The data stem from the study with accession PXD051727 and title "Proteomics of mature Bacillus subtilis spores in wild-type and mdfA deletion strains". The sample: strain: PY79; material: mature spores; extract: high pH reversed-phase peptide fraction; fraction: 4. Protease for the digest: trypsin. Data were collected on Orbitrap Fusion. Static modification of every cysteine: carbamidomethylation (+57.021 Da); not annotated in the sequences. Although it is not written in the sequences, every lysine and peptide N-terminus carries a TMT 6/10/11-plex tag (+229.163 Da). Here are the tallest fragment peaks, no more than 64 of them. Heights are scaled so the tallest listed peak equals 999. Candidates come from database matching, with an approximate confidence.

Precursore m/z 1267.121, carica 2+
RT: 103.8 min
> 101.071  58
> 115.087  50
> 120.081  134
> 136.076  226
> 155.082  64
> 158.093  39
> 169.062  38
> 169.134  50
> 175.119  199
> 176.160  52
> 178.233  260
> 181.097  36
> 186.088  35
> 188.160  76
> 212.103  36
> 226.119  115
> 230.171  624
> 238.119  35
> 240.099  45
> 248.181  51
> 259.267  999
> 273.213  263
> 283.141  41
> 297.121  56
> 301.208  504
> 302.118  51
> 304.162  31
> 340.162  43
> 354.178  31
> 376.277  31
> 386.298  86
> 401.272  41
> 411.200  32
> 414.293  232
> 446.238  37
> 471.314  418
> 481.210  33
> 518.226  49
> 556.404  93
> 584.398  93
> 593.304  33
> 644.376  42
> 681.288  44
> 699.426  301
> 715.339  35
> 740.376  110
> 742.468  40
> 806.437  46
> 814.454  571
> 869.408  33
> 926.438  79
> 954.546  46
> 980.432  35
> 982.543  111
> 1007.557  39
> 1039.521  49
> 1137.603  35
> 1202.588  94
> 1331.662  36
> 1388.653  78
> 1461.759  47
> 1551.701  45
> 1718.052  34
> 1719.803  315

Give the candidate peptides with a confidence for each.
ALGIDDPAYGEYLGEFFAAER
How sure: firm

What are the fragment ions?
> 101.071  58 n/a
> 115.087  50 n/a
> 120.081  134 imm(F)
> 136.076  226 imm(Y)
> 155.082  64 n/a
> 158.093  39 y1-17
> 169.062  38 n/a
> 169.134  50 n/a
> 175.119  199 y1
> 176.160  52 n/a
> 178.233  260 n/a
> 181.097  36 n/a
> 186.088  35 n/a
> 188.160  76 n/a
> 212.103  36 n/a
> 226.119  115 n/a
> 230.171  624 cleaved tag
> 238.119  35 n/a
> 240.099  45 n/a
> 248.181  51 n/a
> 259.267  999 n/a
> 273.213  263 a1
> 283.141  41 n/a
> 297.121  56 n/a
> 301.208  504 b1
> 302.118  51 n/a
> 304.162  31 y2
> 340.162  43 n/a
> 354.178  31 n/a
> 376.277  31 n/a
> 386.298  86 a2
> 401.272  41 n/a
> 411.200  32 n/a
> 414.293  232 b2
> 446.238  37 y4
> 471.314  418 b3
> 481.210  33 GEFF internal
> 518.226  49 PAYGE internal
> 556.404  93 a4
> 584.398  93 b4
> 593.304  33 y5
> 644.376  42 n/a
> 681.288  44 PAYGEY internal
> 699.426  301 b5
> 715.339  35 n/a
> 740.376  110 y6
> 742.468  40 n/a
> 806.437  46 n/a
> 814.454  571 b6
> 869.408  33 n/a
> 926.438  79 y8
> 954.546  46 a8
> 980.432  35 n/a
> 982.543  111 b8
> 1007.557  39 n/a
> 1039.521  49 y9
> 1137.603  35 n/a
> 1202.588  94 y10
> 1331.662  36 b11
> 1388.653  78 y12
> 1461.759  47 n/a
> 1551.701  45 n/a
> 1718.052  34 n/a
> 1719.803  315 y15

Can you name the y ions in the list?
y1, y2, y4, y5, y6, y8, y9, y10, y12 and y15.

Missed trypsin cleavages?
No, none.

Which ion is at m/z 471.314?
m/z 471.314 is labelled b3, which refers to the first 3 residues (ALG), charge 1+.